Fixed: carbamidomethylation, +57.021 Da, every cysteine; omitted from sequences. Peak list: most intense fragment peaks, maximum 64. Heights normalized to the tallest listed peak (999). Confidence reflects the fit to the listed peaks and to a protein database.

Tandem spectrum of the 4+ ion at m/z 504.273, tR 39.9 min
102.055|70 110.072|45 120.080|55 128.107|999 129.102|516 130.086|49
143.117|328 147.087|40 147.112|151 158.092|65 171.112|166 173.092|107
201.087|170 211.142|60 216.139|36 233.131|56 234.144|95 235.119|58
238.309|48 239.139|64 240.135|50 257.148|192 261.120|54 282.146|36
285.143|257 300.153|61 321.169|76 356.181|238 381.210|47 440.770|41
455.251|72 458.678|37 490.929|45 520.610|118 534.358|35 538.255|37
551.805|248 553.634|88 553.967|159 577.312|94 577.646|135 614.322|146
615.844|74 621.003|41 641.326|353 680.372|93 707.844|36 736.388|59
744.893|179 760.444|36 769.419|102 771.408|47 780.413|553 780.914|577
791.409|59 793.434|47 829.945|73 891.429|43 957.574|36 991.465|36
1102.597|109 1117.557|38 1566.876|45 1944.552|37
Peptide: [Acetyl]-LEAVAEEKPHVKPYFSK (99%)
PTMs: acetylation on the N-terminus
Molecular formula: C94H144N22O27
Protein match: Myosin light chain kinase, smooth muscle (MYLK, Q15746)
Protein positions: 1797-1813
Neutral mass: 2013.063 Da
Stretches of unproven order: L1-E2, P9-V11
Assignments: 128.107 [a1], 780.914 [y13++ M+1], 780.413 [y13++], 129.102 [y1-H2O], 641.326 [y5], 143.117 [int AV-CO], 285.143 [b2], 551.805 [y9++], 356.181 [b3], 257.148 [y6+++], 744.893 [y12++], 201.087 [int EA], 171.112 [int AV], 553.967 [y14+++ M+1], 147.112 [y1], 614.322 [b11-H2O++], 577.646 [y15+++ M+1], 520.610 [y13+++], 1102.597 [y9], 173.092 [int EA-CO], 769.419 [y6], 234.144 [y2], 577.312 [y15+++], 680.372 [y11++], 553.634 [y14+++], 321.169 [y5++], 615.844 [y10++], 829.945 [y14++], 455.251 [b4], 102.055 [imm(E)], 300.153 [int EAV], 736.388 [y12-NH3++], 235.119 [int PH], 120.080 [imm(F)], 130.086 [y1-NH3], 771.408 [y13-H2O++], 381.210 [y3], 490.929 [b13+++], 110.072 [imm(H)], 282.146 [int EAV-H2O]

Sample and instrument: Sample organism: Homo sapiens. Peptides were fragmented with HCD.